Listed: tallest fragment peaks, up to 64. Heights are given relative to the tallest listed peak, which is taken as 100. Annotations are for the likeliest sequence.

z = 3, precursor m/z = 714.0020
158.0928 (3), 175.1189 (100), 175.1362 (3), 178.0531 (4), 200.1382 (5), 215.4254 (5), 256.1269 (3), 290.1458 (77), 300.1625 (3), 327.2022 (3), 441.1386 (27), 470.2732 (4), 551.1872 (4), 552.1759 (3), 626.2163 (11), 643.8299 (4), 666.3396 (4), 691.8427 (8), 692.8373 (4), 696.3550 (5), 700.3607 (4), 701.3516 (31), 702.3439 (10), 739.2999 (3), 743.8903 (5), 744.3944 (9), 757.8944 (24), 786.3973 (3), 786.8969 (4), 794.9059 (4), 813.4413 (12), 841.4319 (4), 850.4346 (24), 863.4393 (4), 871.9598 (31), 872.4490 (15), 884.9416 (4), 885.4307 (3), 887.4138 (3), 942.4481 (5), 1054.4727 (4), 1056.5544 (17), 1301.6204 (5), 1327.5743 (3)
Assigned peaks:
175.12 y1
290.15 y2
441.14 y3
626.22 y5
739.30 y6
1327.57 y11
300.16 b3
470.27 b5
700.36 b7
813.44 b8
643.83 b12^2
701.35 b13^2
757.89 b14^2
786.40 b15^2
850.43 b16^2
158.09 y1-17
551.19 y4-18
552.18 y4-17
692.84 b13-17^2
841.43 b16-18^2
786.90 b15^2+i
Candidate: KGNVATEISTERDLGQC(triox)DR
Match confidence: probable
Modified residues: trioxidation on C17
Formula: C83H142N28O36S
Calculated monoisotopic mass: 2138.9862 Da
Mass error: -1.0 ppm
Explained intensity: 69%
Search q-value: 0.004
Protein match: Apolipoprotein B-100 (APOB, P04114)
Position in protein: 196-214
Taxon: Homo sapiens
Neutral mass: 2138.984 Da
Residues the ladder does not order: K1-N3, V4-A5, T6-E7, S9-R12

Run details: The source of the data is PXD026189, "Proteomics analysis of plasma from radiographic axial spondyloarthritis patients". Organism(s): Homo sapiens. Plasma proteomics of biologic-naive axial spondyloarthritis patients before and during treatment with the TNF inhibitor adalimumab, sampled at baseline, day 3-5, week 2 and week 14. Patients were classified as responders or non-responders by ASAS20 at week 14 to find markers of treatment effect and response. Recorded for this sample: material: depleted plasma; time: baseline; treatment: none (pre-treatment); clinical group: axial spondyloarthritis, responder. Protease for the digest: trypsin. Mass spectrometer used: Q Exactive HF.